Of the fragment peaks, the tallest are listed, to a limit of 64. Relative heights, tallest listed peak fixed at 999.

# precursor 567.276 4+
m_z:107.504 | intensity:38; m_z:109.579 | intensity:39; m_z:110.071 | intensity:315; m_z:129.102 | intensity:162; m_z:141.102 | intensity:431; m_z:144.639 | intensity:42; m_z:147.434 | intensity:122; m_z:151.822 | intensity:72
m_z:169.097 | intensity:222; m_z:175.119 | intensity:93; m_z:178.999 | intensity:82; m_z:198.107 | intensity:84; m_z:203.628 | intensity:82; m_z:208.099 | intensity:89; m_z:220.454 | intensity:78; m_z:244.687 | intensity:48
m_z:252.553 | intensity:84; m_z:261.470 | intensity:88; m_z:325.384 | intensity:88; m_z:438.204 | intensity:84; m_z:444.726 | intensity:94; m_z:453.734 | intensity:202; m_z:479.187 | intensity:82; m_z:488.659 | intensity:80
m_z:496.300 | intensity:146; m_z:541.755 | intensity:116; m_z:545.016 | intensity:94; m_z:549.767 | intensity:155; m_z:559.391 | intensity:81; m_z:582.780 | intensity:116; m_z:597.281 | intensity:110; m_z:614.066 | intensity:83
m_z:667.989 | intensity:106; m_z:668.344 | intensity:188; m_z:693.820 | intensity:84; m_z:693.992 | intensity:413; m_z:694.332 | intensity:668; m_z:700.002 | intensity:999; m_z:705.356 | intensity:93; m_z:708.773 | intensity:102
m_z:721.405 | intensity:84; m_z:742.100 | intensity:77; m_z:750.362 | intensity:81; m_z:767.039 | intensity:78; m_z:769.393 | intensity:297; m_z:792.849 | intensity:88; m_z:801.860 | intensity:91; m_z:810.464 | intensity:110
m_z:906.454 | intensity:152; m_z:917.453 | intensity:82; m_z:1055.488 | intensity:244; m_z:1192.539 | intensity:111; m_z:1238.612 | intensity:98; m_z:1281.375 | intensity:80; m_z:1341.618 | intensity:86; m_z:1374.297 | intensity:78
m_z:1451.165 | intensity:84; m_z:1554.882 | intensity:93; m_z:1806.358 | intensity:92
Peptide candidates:
#1 APPSGRASGQAGEGHHTGDLAHR, probability 90%
Monoisotopic mass: 2265.0747 Da; Share of listed intensity explained: 37%; Cleavages seen: 6 of 22; Order not fixed by the main ion series: A1-P2, P3-H15, G18-D19, L20-H22
Peak identities:
m_z:107.504 | intensity:38 | label:unassigned; m_z:109.579 | intensity:39 | label:unassigned; m_z:110.071 | intensity:315 | label:immonium H; m_z:129.102 | intensity:162 | label:unassigned; m_z:141.102 | intensity:431 | label:a2; m_z:144.639 | intensity:42 | label:unassigned; m_z:147.434 | intensity:122 | label:unassigned; m_z:151.822 | intensity:72 | label:unassigned
m_z:169.097 | intensity:222 | label:b2; m_z:175.119 | intensity:93 | label:y1; m_z:178.999 | intensity:82 | label:unassigned; m_z:198.107 | intensity:84 | label:unassigned; m_z:203.628 | intensity:82 | label:unassigned; m_z:208.099 | intensity:89 | label:unassigned; m_z:220.454 | intensity:78 | label:unassigned; m_z:244.687 | intensity:48 | label:unassigned
m_z:252.553 | intensity:84 | label:unassigned; m_z:261.470 | intensity:88 | label:unassigned; m_z:325.384 | intensity:88 | label:unassigned; m_z:438.204 | intensity:84 | label:unassigned; m_z:444.726 | intensity:94 | label:y8-H2O++; m_z:453.734 | intensity:202 | label:y8++; m_z:479.187 | intensity:82 | label:unassigned; m_z:488.659 | intensity:80 | label:unassigned
m_z:496.300 | intensity:146 | label:y4; m_z:541.755 | intensity:116 | label:unassigned; m_z:545.016 | intensity:94 | label:unassigned; m_z:549.767 | intensity:155 | label:unassigned; m_z:559.391 | intensity:81 | label:unassigned; m_z:582.780 | intensity:116 | label:unassigned; m_z:597.281 | intensity:110 | label:unassigned; m_z:614.066 | intensity:83 | label:unassigned
m_z:667.989 | intensity:106 | label:unassigned; m_z:668.344 | intensity:188 | label:y6; m_z:693.820 | intensity:84 | label:unassigned; m_z:693.992 | intensity:413 | label:unassigned; m_z:694.332 | intensity:668 | label:unassigned; m_z:700.002 | intensity:999 | label:y21+++; m_z:705.356 | intensity:93 | label:unassigned; m_z:708.773 | intensity:102 | label:unassigned
m_z:721.405 | intensity:84 | label:unassigned; m_z:742.100 | intensity:77 | label:unassigned; m_z:750.362 | intensity:81 | label:unassigned; m_z:767.039 | intensity:78 | label:unassigned; m_z:769.393 | intensity:297 | label:y7; m_z:792.849 | intensity:88 | label:unassigned; m_z:801.860 | intensity:91 | label:unassigned; m_z:810.464 | intensity:110 | label:unassigned
m_z:906.454 | intensity:152 | label:y8; m_z:917.453 | intensity:82 | label:unassigned; m_z:1055.488 | intensity:244 | label:unassigned; m_z:1192.539 | intensity:111 | label:unassigned; m_z:1238.612 | intensity:98 | label:unassigned; m_z:1281.375 | intensity:80 | label:unassigned; m_z:1341.618 | intensity:86 | label:unassigned; m_z:1374.297 | intensity:78 | label:unassigned
m_z:1451.165 | intensity:84 | label:unassigned; m_z:1554.882 | intensity:93 | label:unassigned; m_z:1806.358 | intensity:92 | label:unassigned

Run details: Sample conditions: run type: standard. Fragmentation by HCD. Origin: chemical peptide synthesis.